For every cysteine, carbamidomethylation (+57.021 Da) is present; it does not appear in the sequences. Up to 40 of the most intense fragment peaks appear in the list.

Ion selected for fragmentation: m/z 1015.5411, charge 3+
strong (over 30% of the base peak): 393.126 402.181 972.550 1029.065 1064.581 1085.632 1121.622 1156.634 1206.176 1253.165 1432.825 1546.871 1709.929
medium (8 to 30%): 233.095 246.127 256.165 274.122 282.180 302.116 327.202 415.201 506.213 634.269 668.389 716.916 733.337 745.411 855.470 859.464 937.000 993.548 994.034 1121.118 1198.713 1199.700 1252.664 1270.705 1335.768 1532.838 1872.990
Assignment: TMCLQVAIAALYYNPHLLLNTLENLR (confident, 99%)
PTMs: only the fixed ones
Elemental formula: C137H222N36O38S2
Calculated mass: 3043.5987 Da
Intensity explained: 86%
Bond coverage: 18 of 25
Protein match: Importin-7 (IPO7, O95373)
Location: 780-805
Organism: Homo sapiens
Neutral mass: 3043.601 Da
Fragment annotation: 859.464 -> y7, 972.550 -> y8, 1085.632 -> y9, 1198.713 -> y10, 1335.768 -> y11, 668.389 -> y11^2, 1432.825 -> y12, 716.916 -> y12^2, 1546.871 -> y13, 1709.929 -> y14, 855.470 -> y14^2, 1872.990 -> y15, 937.000 -> y15^2, 993.548 -> y16^2, 1029.065 -> y17^2, 1064.581 -> y18^2, 1121.118 -> y19^2, 1156.634 -> y20^2, 1206.176 -> y21^2, 233.095 -> b2, 393.126 -> b3, 506.213 -> b4, 634.269 -> b5, 733.337 -> b6, 246.127 -> int CL-28, 256.165 -> int AIA, 274.122 -> int CL, 327.202 -> int AIAA, 402.181 -> int CLQ, 994.034 -> y16^2+i, 1121.622 -> y19^2+i, 1199.700 -> y10+i

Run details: The material is from Homo sapiens. Instrument of acquisition: Q Exactive.